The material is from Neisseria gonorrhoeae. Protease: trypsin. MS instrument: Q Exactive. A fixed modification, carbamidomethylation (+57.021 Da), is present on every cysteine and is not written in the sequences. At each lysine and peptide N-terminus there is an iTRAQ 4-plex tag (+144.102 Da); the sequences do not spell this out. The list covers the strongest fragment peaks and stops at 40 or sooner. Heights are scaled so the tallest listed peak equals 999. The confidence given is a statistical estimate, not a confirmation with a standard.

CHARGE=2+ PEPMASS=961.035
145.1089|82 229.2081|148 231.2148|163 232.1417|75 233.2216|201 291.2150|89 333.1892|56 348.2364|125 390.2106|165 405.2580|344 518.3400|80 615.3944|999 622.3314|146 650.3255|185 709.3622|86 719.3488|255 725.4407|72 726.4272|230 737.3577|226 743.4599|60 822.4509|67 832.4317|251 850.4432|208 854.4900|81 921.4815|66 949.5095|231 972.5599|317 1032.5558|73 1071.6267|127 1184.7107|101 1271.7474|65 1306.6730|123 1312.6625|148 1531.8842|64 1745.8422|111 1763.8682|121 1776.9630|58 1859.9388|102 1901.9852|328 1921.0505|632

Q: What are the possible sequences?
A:
  STGPYSLVTQQPLGGK | almost certain, 99%

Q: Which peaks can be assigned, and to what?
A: 145.1089 [whole tag]; 232.1417 [b1]; 291.2150 [y1]; 333.1892 [b2]; 348.2364 [y2]; 390.2106 [b3]; 405.2580 [y3]; 518.3400 [y4]; 615.3944 [y5]; 622.3314 [a5]; 650.3255 [b5]; 709.3622 [a6]; 719.3488 [b6-H2O]; 726.4272 [y6-NH3]; 737.3577 [b6]; 743.4599 [y6]; 822.4509 [a7]; 832.4317 [b7-H2O]; 850.4432 [b7]; 854.4900 [y7-NH3]; 949.5095 [b8]; 972.5599 [y8]; 1032.5558 [b9-H2O]; 1071.6267 [y9]; 1184.7107 [y10]; 1271.7474 [y11]; 1306.6730 [b11]

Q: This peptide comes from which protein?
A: DNA-directed RNA polymerase subunit beta (rpoB, Q5F5R5), residues 1297 to 1312.

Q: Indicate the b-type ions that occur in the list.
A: b1, b2, b3, b5, b6, b7, b8 and b11.

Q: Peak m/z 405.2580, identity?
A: m/z 405.2580 represents y3, namely the last 3 residues (GGK), charge 1+.